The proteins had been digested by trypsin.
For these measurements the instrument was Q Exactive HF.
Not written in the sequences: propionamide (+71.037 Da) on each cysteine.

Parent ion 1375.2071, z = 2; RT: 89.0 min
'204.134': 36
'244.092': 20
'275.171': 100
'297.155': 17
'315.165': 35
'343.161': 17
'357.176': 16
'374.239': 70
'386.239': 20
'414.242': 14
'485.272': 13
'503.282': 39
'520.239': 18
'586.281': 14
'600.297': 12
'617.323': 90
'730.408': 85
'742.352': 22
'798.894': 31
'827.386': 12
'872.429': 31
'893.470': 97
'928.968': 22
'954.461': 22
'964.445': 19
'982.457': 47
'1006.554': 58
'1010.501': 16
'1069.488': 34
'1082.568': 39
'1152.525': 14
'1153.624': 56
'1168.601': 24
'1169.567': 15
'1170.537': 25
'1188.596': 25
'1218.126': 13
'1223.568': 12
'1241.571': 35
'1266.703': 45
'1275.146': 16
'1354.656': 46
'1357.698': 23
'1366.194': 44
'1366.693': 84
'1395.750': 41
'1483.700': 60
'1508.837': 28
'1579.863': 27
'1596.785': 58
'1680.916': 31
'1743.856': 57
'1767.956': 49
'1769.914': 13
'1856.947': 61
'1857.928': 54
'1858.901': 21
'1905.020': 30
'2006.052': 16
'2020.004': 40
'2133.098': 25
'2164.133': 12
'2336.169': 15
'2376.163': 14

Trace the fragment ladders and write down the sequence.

Taking the precursor at m/z 1375.2071 with its charge of 2+, we get a neutral mass of 2748.400 Da.

y series read C-terminus first; origin at water plus a proton (19.018):
y2 204.134: +185.116 = perhaps G + K (order unknown)
y3 275.171: +71.037 = A
y4 374.239: +99.068 = V
y5 503.282: +129.043 = E
y6 617.323: +114.041 = N
y7 730.408: +113.085 = L/I
y8 893.470: +163.062 = Y
y9 1006.554: +113.084 = L/I
y10 1153.624: +147.070 = F
y11 1266.703: +113.079 = L/I
y12 1395.750: +129.047 = E
y13 1508.837: +113.087 = L/I
y14 1579.863: +71.026 = A
y15 1680.916: +101.053 = T
y16 1767.956: +87.040 = S
y17 1905.020: +137.064 = H
y18 2006.052: +101.032 = T
y20 2164.133: +158.081 = perhaps A + S, or G + T (order unknown)
y22 2336.169: +172.036 = perhaps D + G (order unknown)
The last y ion falls 413.24 short of MH+, which corresponds to unidentified residues

The b-ion series, read from the N-terminus, with a start of 1.007 (one proton):
b(n) 315.165: +314.158 = perhaps K + W, or Q + W (order unknown)
b(n) 586.281: +271.116 = perhaps C(+71.04) + P, or D + R (order unknown)
b(n) 982.457: +396.176 = unidentified residues
b(n) 1069.488: +87.031 = S
b(n) 1170.537: +101.049 = T
b(n) 1241.571: +71.034 = A
b(n) 1354.656: +113.085 = L/I
b(n) 1483.700: +129.044 = E
b(n) 1596.785: +113.085 = L/I
b(n) 1743.856: +147.071 = F
b(n) 1856.947: +113.091 = L/I
b(n) 2020.004: +163.057 = Y
b(n) 2133.098: +113.094 = L/I

Between the cleavages of b 315.165 and y 2336.169, by the precursor mass: 99.08 = V

Putting the steps together: [314.158]V[172.036][158.081]THSTALELFLYLNEVA[185.116]. This is not a full sequence. L is written for L/I.

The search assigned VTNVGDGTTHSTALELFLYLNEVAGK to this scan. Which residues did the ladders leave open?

The gap of 314.158 is VTN, calculated 314.159.
The gap of 172.036 is GD, calculated 172.048.
The gap of 158.081 is GT, calculated 158.069.
The gap of 185.116 is GK, calculated 185.116.
Calculated mass 2748.397 Da; observed 2748.400 Da.

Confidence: 0.99
Identified fragments:
204.134 → y2
244.092 → int NE
275.171 → y3
297.155 → b3-H2O
315.165 → b3
343.161 → int NEV
357.176 → int LNE
374.239 → y4
485.272 → y5-H2O
503.282 → y5
520.239 → int YLNE
586.281 → b6
600.297 → y6-NH3
617.323 → y6
730.408 → y7
742.352 → b15++
798.894 → b16++
827.386 → b9-H2O
872.429 → b17++
893.470 → y8
928.968 → b18++
954.461 → a10
964.445 → b10-H2O
982.457 → b10
1006.554 → y9
1010.501 → b19++
1069.488 → b11
1082.568 → y20++
1152.525 → b12-H2O
1153.624 → y10
1168.601 → y22++
1170.537 → b12
1188.596 → b22++
1218.126 → y23++
1223.568 → b13-H2O
1241.571 → b13
1266.703 → y11
1275.146 → y24++
1354.656 → b14
1366.194 → parent-H2O++
1366.693 → parent-NH3++
1395.750 → y12
1483.700 → b15
1508.837 → y13
1579.863 → y14
1596.785 → b16
1680.916 → y15
1743.856 → b17
1767.956 → y16
1856.947 → b18
1905.020 → y17
2006.052 → y18
2020.004 → b19
2133.098 → b20
2164.133 → y20
2336.169 → y22
2376.163 → b22